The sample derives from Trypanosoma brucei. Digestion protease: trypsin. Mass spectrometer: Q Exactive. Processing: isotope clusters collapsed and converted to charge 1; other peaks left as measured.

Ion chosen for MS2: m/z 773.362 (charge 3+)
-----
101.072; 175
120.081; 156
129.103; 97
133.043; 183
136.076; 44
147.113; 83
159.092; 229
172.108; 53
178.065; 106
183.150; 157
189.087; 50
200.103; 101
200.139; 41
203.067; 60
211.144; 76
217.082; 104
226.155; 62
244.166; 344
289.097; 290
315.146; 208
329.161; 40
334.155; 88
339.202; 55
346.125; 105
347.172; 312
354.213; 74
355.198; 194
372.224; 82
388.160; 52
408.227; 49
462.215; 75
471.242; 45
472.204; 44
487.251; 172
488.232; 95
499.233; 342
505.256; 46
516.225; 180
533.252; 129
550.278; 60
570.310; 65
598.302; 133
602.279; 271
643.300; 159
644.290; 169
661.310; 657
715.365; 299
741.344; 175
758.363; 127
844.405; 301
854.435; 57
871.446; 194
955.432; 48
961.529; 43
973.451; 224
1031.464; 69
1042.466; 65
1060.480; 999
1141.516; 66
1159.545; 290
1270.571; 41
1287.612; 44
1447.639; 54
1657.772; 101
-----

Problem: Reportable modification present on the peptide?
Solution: Yep: carbamidomethylation on C8.

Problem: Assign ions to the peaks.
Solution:
y1: 147.113
y2: 244.166
y3: 372.224
y4: 487.251
y5: 602.279
y6: 715.365
y7: 844.405
y8: 973.451
y9: 1060.480
y11: 1287.612
y12: 1447.639
y14: 1657.772
b2: 200.103
b3: 347.172
b4: 533.252
b5: 661.310
b6: 758.363
b7: 871.446
b9: 1159.545
y1-H2O: 129.103
y2-H2O: 226.155
y3-H2O: 354.213
y3-NH3: 355.198
y8-H2O: 955.432
y9-H2O: 1042.466
y11-NH3: 1270.571
b3-H2O: 329.161
b4-NH3: 516.225
b5-H2O: 643.300
b5-NH3: 644.290
b9-H2O: 1141.516
a1: 101.072
a2: 172.108
a4: 505.256
internal PL-CO: 183.150
internal SE-CO: 189.087
internal PL: 211.144
internal SE: 217.082
internal C[Carbamidomethyl]Q: 289.097
internal WQ: 315.146
internal FW: 334.155
internal QPL: 339.202
internal SEE: 346.125
internal FWQ: 462.215
internal LDDQ: 472.204
internal QPLC[Carbamidomethyl]: 499.233
internal PLC[Carbamidomethyl]QV: 598.302
imm F: 120.081
imm C(cam): 133.043
imm W: 159.092

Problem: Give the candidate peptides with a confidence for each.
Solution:
#1 QAFWQPLC[Carbamidomethyl]QVSEELDDQPK [99%]

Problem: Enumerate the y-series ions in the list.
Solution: y1, y2, y3, y4, y5, y6, y7, y8, y9, y11, y12 and y14.